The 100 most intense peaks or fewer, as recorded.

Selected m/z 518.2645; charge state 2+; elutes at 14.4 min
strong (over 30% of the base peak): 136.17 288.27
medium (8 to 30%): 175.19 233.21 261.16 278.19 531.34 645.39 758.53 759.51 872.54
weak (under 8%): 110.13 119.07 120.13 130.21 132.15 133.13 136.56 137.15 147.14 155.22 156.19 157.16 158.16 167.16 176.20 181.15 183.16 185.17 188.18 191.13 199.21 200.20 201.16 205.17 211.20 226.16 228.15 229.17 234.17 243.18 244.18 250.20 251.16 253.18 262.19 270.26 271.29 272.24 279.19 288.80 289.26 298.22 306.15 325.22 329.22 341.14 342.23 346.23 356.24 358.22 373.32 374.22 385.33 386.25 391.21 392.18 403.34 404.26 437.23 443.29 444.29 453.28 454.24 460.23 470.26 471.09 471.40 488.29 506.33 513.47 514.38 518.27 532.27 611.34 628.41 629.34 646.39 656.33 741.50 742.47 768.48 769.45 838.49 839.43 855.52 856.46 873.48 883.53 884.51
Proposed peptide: YNLNQDIR - firm
Calculated monoisotopic mass: 1034.5145 Da
Precursor error: -0.1 ppm
Explained intensity: 51%
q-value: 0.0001
Neutral mass: 1034.514 Da
Residues the ladder does not order: none
Explained peaks: 158.16 (y1-NH3), 175.19 (y1), 250.20 (a2), 261.16 (b2-NH3), 271.29 (y2-NH3), 278.19 (b2), 288.27 (y2), 374.22 (b3-NH3), 386.25 (y3-NH3), 391.21 (b3), 392.18 (b3 13C), 403.34 (y3), 404.26 (y3 13C), 514.38 (y4-NH3), 531.34 (y4), 532.27 (y4 13C), 628.41 (y5-NH3), 629.34 (y5-NH3 13C), 645.39 (y5), 646.39 (y5 13C), 758.53 (y6), 759.51 (y6 13C), 855.52 (y7-NH3), 856.46 (y7-NH3 13C), 872.54 (y7), 873.48 (y7 13C)

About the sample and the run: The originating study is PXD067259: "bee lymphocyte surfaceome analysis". Sample species: Apis mellifera. Sample details: material: hemocytes; extract: cell-surface tryptic shaving peptides. enzyme=trypsin. Data were collected with HCD fragmentation on Orbitrap Exploris 240. Fragment m/z values are accurate only to about 0.5.